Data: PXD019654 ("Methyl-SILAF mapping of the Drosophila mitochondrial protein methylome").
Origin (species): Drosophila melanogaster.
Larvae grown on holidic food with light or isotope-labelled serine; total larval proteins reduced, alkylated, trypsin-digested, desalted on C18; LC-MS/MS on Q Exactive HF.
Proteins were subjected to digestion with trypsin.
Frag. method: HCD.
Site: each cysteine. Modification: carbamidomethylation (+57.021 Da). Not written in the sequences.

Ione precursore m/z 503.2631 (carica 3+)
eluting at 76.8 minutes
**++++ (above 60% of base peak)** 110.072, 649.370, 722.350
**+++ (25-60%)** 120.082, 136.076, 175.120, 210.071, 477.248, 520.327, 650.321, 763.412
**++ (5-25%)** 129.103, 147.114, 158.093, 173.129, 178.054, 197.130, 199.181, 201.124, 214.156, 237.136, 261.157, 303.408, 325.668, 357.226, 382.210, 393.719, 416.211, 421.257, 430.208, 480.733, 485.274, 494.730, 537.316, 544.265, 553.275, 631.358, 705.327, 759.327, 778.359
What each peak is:
175.120  y1 +R
421.257  y3 +FV
520.327  y4 +V
649.370  y5 +E
393.719  y6^2 +H
357.226  b3 +RSL
722.350  b6 +YSD
430.208  b7^2 +H
494.730  b8^2 +E
544.265  b9^2 +V
158.093  y1-NH3
631.358  y5-H2O
705.327  b6-NH3
173.129  internal-SL-CO
201.124  internal-SL
110.072  imm. H
120.082  imm. F
136.076  imm. Y
Putative IDs:
1. RSLYSDHEVFVR (99%)
Mods: none | Mass error: +6.3 ppm | Explained intensity: 58% | Bonds covered: 6 of 11 | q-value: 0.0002 | Protein: Heat shock protein 75 kDa, mitochondrial (Trap1, A1Z6L9) | Residues: 81-92 | Observed mass: 1506.767 Da | Residues the ladder does not order: R1-L3, Y4-D6, F10-V11